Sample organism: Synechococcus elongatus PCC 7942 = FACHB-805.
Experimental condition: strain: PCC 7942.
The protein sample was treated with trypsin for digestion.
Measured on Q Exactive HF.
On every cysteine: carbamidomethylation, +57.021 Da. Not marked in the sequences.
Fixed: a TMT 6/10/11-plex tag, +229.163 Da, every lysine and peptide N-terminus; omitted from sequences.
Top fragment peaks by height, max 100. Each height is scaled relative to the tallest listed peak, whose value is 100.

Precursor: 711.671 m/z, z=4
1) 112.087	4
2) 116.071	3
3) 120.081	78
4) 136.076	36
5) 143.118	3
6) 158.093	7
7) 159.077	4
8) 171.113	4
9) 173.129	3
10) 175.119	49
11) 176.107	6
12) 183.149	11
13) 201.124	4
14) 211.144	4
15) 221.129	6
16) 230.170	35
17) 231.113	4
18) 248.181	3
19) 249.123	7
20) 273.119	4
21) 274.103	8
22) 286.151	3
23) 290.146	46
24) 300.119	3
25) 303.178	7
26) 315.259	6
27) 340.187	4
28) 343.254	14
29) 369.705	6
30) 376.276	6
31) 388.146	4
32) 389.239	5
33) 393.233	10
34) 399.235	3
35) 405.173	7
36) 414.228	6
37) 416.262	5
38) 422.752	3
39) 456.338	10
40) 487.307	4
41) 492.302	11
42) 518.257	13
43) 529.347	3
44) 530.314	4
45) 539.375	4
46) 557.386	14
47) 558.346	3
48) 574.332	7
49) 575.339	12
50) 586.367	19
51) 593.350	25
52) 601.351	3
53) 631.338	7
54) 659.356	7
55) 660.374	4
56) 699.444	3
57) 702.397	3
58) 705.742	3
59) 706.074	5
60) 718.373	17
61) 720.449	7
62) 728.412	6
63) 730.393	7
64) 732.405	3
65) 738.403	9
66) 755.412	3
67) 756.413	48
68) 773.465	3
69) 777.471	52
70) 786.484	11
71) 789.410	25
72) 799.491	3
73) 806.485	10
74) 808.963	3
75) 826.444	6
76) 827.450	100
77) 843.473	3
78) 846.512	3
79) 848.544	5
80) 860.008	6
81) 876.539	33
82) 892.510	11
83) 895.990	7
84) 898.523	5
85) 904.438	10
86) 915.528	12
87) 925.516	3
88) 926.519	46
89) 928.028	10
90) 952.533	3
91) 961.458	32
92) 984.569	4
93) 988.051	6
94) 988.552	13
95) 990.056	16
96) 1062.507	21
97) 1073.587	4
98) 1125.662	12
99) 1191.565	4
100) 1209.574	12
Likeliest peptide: LITYGVLAGDKEPIESIGLLGAR
P(correct): 0.99
Chemical formula: C124[13C]8H221N29[15N]2O37 | Share of listed intensity explained: 35% | Cleavages seen: 18 of 22 | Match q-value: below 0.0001 | Protein match: Allophycocyanin alpha-B chain (syc1273_d, P11390) | Location: 91-113 | Species: Synechococcus sp. | Measured neutral mass: 2842.655 Da | Residues the ladder does not order: G9-D10, K11-E12, P13-I14, G21-A22
Marked peaks:
175.119 y1
303.178 y3
416.262 y4
529.347 y5
586.367 y6
699.444 y7
786.484 y8
915.528 y9
1125.662 y11
806.485 y13++
892.510 y15++
928.028 y16++
984.569 y17++
343.254 b1
456.338 b2
557.386 b3
720.449 b4
777.471 b5
876.539 b6
860.008 b12++
158.093 y1-NH3
286.151 y3-NH3
399.235 y4-NH3
539.375 b3-H2O
315.259 a1
848.544 a6
340.187 internal EPI
530.314 internal GDK
601.351 internal AGDK
659.356 internal GDKE
112.087 Imm-R-NH3
136.076 Imm-Y
230.170 whole tag
Apparently also in the isolation window: YVTYAVFTGDASILDDR/3 at m/z 712.37, with y2 290.146, y3 405.173, b2 492.302, y4 518.257, b3 593.350, y5 631.338, y6 718.373, b4 756.413, y7 789.410, b5 827.450, y8 904.438, b6 926.519, y9 961.458, y10 1062.507, b7 1073.587, y11 1209.574